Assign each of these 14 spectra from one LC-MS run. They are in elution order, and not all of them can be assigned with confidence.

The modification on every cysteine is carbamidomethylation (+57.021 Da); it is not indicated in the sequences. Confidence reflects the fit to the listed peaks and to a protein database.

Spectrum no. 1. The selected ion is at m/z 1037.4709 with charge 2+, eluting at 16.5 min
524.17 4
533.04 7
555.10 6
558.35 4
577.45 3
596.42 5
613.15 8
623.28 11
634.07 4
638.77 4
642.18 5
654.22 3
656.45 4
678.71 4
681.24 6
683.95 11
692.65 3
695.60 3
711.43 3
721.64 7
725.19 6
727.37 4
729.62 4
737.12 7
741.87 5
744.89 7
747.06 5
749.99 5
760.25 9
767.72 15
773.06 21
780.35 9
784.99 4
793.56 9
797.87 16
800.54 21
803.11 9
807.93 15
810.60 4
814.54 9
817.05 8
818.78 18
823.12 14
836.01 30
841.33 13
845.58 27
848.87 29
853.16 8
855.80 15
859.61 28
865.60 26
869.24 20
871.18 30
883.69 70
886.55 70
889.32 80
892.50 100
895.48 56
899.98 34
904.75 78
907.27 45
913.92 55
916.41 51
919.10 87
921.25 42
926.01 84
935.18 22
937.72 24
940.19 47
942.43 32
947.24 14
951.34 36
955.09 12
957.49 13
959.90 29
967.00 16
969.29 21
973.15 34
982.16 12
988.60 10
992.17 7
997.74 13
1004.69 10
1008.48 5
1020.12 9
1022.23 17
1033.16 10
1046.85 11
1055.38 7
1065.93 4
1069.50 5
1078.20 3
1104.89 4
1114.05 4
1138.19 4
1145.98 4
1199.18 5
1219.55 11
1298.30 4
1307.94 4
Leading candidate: no confident match

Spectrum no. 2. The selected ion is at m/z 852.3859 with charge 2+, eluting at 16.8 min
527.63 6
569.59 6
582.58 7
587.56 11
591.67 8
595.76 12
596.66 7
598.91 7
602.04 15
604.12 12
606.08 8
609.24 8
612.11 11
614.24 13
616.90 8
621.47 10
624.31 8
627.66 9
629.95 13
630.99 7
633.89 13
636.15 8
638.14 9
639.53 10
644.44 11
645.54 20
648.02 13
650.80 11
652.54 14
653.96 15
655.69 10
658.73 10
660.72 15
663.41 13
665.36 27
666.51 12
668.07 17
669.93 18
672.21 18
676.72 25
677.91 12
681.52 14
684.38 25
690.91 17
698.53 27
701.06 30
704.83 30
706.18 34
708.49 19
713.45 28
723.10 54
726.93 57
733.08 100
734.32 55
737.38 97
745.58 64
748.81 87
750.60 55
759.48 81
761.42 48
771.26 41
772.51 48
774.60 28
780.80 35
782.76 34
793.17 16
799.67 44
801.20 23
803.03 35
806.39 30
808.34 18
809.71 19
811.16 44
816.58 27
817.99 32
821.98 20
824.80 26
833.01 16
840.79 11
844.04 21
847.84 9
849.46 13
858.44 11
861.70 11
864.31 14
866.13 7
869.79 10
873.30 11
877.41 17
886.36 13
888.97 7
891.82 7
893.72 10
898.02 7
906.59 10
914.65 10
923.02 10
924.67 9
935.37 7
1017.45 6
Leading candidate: not identified

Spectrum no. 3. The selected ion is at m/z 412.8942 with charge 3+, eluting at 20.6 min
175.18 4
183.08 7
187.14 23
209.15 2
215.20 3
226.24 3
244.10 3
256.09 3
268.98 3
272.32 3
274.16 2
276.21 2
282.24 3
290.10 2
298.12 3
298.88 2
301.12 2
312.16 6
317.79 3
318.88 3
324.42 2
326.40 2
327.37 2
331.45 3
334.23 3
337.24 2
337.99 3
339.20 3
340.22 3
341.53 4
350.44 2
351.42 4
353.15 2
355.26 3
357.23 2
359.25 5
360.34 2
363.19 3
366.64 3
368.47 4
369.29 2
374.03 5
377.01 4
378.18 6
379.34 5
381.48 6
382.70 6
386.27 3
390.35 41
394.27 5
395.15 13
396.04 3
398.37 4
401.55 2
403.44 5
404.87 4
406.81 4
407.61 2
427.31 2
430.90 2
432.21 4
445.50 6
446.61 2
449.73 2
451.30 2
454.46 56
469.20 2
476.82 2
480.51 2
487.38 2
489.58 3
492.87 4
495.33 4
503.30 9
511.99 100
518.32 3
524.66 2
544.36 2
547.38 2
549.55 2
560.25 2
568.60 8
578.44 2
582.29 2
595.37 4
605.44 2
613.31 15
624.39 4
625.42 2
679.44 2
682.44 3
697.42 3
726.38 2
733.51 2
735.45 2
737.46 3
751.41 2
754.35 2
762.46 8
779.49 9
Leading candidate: TIDKPSYTRR
Match confidence: 98%
Formula: C53H89N17O17
Precursor error: -1.2 ppm
Share of listed intensity explained: 48%
Ion assignments:
175.18  y1+
432.21  y3+
595.37  y4+
682.44  y5+
779.49  y6+
390.35  y6++
454.46  y7++
511.99  y8++
568.60  y9++
215.20  b2+
762.46  y6-NH3+
187.14  a2+

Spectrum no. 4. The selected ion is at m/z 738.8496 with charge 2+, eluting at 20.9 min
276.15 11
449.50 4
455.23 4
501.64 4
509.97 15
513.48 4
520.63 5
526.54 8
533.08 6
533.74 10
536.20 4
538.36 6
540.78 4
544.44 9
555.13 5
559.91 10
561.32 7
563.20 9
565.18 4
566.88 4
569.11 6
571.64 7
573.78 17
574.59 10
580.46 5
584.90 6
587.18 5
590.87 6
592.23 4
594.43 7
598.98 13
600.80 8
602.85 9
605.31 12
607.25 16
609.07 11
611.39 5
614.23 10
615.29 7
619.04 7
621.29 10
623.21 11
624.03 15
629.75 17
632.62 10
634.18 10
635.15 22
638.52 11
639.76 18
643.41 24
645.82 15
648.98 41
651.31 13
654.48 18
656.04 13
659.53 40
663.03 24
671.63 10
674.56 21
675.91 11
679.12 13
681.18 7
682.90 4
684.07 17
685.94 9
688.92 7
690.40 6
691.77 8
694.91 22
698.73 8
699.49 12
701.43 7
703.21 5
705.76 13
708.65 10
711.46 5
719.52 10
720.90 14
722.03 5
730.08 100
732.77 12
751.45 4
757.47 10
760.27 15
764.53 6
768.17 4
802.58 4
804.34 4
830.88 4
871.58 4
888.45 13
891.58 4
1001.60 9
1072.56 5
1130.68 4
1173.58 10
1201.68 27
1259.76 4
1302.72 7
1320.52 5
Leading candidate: EAEELQSERETR
Match confidence: 95%
Formula: C58H97N19O26
Precursor error: -0.4 ppm
Share of listed intensity explained: 22%
Ion assignments:
276.15  y2+
561.32  y4+
690.40  y5+
509.97  y8++
674.56  y11++
1072.56  b9+
1201.68  b10+
1302.72  b11+
760.27  y6-NH3+
1001.60  y8-NH3+
888.45  y7-NH3+ or a8+
730.08  parent-H2O++

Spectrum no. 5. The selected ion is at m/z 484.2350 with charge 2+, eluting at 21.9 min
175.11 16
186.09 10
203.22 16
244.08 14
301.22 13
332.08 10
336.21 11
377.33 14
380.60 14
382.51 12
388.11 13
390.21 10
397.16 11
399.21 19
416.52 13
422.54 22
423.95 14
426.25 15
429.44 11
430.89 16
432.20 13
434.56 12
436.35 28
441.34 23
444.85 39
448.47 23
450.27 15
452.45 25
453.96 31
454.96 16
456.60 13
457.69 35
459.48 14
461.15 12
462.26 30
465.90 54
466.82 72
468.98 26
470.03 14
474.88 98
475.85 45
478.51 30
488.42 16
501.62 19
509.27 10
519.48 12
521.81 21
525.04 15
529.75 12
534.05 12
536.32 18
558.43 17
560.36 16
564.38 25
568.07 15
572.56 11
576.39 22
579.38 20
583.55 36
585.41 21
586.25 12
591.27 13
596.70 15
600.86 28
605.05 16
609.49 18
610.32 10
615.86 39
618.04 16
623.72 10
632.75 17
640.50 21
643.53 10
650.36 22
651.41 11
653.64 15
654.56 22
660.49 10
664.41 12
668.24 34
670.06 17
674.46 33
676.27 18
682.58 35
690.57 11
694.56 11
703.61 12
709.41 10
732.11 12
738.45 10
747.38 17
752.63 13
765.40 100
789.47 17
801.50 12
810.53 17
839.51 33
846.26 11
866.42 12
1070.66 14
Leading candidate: no confident match

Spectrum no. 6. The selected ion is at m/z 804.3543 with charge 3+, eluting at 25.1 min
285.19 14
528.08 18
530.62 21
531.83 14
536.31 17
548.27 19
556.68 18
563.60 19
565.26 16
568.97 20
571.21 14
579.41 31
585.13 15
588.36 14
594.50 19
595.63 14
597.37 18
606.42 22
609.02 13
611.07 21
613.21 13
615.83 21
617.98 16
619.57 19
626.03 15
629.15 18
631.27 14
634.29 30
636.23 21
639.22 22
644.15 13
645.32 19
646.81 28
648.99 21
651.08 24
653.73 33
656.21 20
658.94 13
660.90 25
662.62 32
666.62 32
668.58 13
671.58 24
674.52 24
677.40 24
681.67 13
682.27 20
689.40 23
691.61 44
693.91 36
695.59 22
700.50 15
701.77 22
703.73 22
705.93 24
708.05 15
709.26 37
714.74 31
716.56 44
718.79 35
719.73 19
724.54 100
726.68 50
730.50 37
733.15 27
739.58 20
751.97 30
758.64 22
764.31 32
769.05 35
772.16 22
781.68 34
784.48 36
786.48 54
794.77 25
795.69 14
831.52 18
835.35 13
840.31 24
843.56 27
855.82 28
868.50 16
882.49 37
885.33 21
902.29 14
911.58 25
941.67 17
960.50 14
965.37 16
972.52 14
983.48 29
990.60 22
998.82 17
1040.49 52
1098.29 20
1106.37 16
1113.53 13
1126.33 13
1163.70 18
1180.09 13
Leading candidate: none found

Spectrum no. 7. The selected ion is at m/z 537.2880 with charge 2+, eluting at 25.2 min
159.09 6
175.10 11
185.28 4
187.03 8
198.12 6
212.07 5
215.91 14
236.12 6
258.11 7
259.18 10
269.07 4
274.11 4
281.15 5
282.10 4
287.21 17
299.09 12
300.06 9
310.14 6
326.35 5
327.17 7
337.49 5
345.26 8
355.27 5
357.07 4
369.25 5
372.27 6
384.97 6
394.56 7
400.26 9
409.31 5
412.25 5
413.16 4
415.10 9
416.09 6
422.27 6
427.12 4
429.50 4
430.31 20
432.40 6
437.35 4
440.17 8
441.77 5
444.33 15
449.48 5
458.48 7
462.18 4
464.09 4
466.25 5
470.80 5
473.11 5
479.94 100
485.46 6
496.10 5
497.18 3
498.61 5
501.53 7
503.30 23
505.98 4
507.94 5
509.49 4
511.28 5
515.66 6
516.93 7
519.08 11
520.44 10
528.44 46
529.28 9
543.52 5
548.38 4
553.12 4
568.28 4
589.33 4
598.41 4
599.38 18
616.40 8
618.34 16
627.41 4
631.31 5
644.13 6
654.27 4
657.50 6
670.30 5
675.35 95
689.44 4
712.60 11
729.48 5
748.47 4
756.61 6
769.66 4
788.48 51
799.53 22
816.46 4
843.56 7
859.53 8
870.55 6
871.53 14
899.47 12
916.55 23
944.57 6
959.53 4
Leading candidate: EGAATDVVRR
Match confidence: 80%
Not ruled out: something unlisted, probability 20%
Ion assignments:
175.10  y1+
430.31  y3+
816.46  y7+
444.33  y8++
944.57  y9+
187.03  b2+
258.11  b3+
899.47  b9+
627.41  y5-NH3+
799.53  y7-NH3+
159.09  a2+
528.44  parent-H2O++

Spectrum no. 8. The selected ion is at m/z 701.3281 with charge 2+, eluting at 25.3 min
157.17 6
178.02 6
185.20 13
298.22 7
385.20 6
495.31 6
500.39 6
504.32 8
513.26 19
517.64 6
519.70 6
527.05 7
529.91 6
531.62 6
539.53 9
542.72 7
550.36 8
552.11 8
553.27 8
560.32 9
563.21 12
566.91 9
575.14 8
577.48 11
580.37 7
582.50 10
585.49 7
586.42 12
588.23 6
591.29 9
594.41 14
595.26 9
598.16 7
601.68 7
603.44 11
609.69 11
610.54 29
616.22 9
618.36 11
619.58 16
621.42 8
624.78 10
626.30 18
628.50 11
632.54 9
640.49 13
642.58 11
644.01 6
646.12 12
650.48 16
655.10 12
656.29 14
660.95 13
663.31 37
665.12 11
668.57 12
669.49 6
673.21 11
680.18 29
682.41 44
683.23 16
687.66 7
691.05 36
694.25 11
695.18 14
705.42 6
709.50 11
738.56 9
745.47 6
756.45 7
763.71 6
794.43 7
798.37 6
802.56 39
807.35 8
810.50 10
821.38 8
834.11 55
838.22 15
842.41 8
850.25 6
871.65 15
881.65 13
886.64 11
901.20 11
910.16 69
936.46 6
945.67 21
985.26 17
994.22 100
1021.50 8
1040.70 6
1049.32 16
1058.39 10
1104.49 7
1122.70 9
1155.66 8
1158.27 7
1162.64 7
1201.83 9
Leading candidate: none found

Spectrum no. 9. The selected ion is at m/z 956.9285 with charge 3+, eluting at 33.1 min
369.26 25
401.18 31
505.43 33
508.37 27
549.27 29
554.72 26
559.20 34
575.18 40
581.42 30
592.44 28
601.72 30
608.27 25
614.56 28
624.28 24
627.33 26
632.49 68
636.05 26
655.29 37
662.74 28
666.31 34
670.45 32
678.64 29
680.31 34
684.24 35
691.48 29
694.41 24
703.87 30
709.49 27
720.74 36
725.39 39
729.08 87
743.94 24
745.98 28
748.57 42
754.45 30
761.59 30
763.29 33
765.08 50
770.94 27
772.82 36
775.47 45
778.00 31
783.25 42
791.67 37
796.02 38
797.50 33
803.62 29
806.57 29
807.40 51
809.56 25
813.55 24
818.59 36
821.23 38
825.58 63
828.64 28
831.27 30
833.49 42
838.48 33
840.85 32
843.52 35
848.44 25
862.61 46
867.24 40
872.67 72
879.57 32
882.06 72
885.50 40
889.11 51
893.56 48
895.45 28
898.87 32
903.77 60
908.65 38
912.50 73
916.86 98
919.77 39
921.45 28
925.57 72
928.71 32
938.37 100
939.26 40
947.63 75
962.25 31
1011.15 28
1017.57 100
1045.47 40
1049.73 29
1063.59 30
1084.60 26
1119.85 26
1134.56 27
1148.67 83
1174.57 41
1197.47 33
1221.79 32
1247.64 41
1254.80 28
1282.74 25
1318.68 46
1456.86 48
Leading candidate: none found

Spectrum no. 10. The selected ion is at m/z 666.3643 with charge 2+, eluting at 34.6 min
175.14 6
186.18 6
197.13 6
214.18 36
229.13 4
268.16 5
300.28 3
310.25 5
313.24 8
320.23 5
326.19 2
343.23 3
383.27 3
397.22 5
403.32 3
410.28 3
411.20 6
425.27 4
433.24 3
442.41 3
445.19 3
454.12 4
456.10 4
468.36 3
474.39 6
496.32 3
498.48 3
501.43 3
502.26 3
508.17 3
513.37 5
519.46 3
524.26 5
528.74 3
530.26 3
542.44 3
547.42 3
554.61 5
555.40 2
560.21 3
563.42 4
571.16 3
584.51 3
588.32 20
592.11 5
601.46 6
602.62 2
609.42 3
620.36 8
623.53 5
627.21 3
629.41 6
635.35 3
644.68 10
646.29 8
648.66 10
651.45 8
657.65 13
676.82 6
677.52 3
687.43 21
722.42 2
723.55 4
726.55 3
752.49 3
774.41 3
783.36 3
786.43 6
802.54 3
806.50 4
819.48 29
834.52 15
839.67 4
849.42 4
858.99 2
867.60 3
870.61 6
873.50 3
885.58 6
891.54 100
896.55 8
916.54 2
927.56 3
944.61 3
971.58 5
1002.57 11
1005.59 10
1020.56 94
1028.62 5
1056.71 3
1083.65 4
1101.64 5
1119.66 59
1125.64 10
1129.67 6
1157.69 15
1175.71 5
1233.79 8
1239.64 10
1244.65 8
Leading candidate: GRLWPIFTGER
Match confidence: 99%
Formula: C62H94N18O15
Precursor error: -0.4 ppm
Share of listed intensity explained: 20%
Ion assignments:
175.14  y1+
609.42  y5+
722.42  y6+
819.48  y7+
1005.59  y8+
214.18  b2+
513.37  b4+
723.55  b6+
870.61  b7+
971.58  b8+
1028.62  b9+
1157.69  b10+
343.23  y3-H2O+
1101.64  y9-NH3+
197.13  b2-NH3+
310.25  b3-NH3+
496.32  b4-NH3+
186.18  a2+
657.65  parent-H2O++

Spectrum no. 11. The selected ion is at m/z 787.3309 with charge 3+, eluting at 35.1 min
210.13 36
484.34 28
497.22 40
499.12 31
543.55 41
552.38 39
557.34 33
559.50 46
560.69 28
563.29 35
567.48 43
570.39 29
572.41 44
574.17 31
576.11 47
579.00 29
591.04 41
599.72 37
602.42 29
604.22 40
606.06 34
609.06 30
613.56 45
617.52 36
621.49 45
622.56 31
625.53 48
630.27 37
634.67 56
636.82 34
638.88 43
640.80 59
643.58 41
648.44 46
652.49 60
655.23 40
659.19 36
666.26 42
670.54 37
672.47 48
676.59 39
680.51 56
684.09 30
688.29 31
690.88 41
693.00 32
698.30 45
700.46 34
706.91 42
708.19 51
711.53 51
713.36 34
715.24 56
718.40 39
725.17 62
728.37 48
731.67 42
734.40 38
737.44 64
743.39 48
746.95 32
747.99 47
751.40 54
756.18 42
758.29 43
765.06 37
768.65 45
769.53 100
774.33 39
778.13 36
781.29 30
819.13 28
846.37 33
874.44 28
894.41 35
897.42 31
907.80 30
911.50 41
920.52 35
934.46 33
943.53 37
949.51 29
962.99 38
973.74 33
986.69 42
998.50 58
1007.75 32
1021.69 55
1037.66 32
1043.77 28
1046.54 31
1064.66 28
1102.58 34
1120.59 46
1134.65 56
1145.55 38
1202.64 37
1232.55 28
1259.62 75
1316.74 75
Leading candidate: unassigned

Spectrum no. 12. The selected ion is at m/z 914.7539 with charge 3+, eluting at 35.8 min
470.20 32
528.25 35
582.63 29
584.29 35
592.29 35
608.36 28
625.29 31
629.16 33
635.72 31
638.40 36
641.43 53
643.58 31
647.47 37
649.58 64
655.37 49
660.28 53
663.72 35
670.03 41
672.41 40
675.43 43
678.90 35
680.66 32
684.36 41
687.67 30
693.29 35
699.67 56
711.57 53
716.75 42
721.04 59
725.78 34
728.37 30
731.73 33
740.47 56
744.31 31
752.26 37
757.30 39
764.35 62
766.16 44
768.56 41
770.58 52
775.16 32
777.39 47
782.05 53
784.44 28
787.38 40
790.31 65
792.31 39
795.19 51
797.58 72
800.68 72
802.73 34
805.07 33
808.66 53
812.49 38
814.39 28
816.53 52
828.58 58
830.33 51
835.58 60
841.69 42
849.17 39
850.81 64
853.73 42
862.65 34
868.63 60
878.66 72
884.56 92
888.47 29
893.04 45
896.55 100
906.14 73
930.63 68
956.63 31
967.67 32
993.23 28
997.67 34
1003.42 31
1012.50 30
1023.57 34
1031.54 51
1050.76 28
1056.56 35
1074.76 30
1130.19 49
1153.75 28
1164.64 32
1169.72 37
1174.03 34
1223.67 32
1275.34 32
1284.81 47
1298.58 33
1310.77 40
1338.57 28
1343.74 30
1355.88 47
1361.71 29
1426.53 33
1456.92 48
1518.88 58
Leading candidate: not identified

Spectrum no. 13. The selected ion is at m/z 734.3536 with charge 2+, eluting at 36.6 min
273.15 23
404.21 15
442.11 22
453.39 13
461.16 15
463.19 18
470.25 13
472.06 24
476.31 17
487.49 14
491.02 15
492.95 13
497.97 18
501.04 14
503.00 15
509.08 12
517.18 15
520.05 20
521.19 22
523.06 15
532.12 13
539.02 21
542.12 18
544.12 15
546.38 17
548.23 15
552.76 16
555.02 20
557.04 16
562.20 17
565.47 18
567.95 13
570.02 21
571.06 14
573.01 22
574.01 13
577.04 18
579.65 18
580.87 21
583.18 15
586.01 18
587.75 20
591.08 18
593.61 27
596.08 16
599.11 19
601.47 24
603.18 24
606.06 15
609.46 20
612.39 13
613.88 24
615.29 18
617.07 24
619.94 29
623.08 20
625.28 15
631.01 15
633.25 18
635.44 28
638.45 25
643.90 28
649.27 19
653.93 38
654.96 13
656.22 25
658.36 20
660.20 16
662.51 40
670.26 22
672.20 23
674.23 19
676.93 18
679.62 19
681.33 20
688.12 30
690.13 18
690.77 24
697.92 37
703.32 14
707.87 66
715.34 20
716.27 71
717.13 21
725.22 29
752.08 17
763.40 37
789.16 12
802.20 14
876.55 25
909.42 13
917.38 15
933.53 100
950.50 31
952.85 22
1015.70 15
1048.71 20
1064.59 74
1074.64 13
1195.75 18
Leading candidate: ASNMMGLTAEMLAK
Match confidence: 90%
Formula: C60H106N16O20S3
Precursor error: -0.3 ppm
Share of listed intensity explained: 16%
Ion assignments:
662.51  y6+
763.40  y7+
876.55  y8+
933.53  y9+
1064.59  y10+
1195.75  y11+
273.15  b3+
404.21  b4+
517.18  b5-H2O+

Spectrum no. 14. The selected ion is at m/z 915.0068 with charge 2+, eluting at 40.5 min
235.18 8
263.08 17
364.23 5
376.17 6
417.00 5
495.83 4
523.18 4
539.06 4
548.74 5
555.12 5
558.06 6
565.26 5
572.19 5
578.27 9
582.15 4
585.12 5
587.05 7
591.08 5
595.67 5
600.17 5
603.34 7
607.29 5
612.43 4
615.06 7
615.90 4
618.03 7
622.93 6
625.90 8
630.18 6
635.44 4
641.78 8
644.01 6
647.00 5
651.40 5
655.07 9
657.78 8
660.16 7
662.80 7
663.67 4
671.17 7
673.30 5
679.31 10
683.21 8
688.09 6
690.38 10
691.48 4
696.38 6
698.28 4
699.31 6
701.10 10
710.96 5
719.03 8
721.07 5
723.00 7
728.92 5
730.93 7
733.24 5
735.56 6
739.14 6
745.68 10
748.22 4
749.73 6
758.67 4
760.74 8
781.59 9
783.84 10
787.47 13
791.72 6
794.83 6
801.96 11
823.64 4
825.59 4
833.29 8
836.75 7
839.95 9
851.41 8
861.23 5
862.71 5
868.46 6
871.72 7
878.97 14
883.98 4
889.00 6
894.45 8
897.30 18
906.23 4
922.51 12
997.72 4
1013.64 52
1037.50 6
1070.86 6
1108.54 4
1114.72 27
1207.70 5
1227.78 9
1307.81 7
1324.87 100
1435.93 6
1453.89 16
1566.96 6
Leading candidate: VYIEPITPEAISEVIR
Match confidence: 98%
Formula: C84H137N19O26
Precursor error: +0.5 ppm
Share of listed intensity explained: 32%
Ion assignments:
603.34  y5+
787.47  y7+
1013.64  y9+
1114.72  y10+
1227.78  y11+
1324.87  y12+
1453.89  y13+
1566.96  y14+
263.08  b2+
1307.81  y12-NH3+
1435.93  y13-H2O+
235.18  a2+

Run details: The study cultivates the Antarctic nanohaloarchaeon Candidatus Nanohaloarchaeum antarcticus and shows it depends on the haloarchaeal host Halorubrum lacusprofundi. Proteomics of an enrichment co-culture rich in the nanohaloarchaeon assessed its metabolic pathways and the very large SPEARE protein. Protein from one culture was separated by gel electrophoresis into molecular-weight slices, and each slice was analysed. Recorded for this sample: run type: fraction series; organism: Candidatus Nanohaloarchaeum antarcticus with Halorubrum lacusprofundi (enrichment co-culture); material: cells (whole cell protein extract); extract: SDS-PAGE gel slice, in-gel trypsin digest; fraction: gel slice 175-315 kDa. Proteolytic enzyme: trypsin. Mass spectrometer: Orbitrap Fusion Lumos. The fragment scans are low resolution (about ±0.5 m/z).